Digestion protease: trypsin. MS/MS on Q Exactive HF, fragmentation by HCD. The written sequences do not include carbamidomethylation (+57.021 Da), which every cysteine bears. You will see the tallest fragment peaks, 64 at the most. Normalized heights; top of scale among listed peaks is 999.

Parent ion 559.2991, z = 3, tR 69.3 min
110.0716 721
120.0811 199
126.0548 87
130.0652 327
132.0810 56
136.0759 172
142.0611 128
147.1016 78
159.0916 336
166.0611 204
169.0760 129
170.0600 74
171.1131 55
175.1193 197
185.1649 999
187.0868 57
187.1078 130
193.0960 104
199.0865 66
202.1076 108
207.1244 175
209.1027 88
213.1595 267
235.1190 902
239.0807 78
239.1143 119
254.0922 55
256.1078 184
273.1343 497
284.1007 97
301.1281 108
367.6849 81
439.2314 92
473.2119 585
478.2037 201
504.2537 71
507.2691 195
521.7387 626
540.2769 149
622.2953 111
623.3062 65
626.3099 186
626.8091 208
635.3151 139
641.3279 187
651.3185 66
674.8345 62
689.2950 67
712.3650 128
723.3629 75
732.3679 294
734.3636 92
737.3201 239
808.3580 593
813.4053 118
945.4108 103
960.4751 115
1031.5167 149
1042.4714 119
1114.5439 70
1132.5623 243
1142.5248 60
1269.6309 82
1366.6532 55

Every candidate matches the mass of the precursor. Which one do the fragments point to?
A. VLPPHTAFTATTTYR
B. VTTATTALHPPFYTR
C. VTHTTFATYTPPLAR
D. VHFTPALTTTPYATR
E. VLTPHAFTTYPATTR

Candidate A, VLPPHTAFTATTTYR.

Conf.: very strong
Annotated peaks: 185.16 [a2+], 235.12 [PH internal], 110.07 [imm H], 732.37 [y13++], 213.16 [b2+], 1132.56 [y10+], 626.81 [y11-NH3++], 120.08 [imm F], 175.12 [y1+], 641.33 [y5+], 626.31 [y11-H2O++], 207.12 [PH-CO internal], 136.08 [imm Y], 540.28 [y4+], 1031.52 [y9+], 635.32 [y11++], 712.37 [y6+], 239.11 [HT internal], 813.41 [y7+], 960.48 [y8+], 439.23 [y3+], 1269.63 [y11+], 723.36 [y13-H2O++], 504.25 [PPHTA internal], 1114.54 [y10-H2O+], 623.31 [y5-H2O+], 674.83 [y12-H2O++]
Likely co-fragmented peptide: NWGYDPHADDFNAR, charge 3, m/z 559.91; its peaks: 301.13 [b2+], 507.27 [y4+], 622.30 [y5+], 737.32 [y6+], 808.36 [y7+], 1042.47 [y9+]